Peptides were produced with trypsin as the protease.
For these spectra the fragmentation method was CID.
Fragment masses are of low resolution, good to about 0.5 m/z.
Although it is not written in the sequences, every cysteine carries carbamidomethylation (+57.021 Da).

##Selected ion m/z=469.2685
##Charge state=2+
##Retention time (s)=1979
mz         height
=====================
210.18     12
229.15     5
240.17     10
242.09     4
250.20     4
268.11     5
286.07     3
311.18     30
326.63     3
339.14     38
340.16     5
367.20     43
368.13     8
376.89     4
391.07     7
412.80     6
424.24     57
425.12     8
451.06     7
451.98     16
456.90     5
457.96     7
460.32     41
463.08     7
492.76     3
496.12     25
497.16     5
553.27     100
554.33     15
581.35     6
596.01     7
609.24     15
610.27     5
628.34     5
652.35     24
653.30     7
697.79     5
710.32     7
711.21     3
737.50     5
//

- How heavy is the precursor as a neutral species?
  It is 936.522 Da, since (m/z − 1.00728) × 2 gives that value.

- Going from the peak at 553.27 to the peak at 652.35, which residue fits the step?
  Peak-to-peak difference 99.08; matches valine (V), residue mass 99.07.

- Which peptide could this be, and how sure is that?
  EGVVEITGK[Label:13C(6)]
Match confidence: 99%
Not ruled out: none found

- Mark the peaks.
  553.27 -> y5, 424.24 -> y4, 367.20 -> b4-H2O, 460.32 -> precursor-H2O²⁺, 311.18 -> y3, 496.12 -> b5-H2O, 652.35 -> y6, 554.33 -> y5 isotope, 609.24 -> b6-H2O, 210.18 -> y2, 368.13 -> b4-H2O isotope, 425.12 -> y4 isotope, 710.32 -> b7-H2O, 653.30 -> y6 isotope, 268.11 -> b3-H2O, 610.27 -> b6-H2O isotope, 497.16 -> b5-H2O isotope, 326.63 -> y6²⁺, 286.07 -> b3, 711.21 -> b7-H2O isotope

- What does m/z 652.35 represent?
  That peak, m/z 652.35, is y6: the last 6 residues (VEITGK), charge 1+.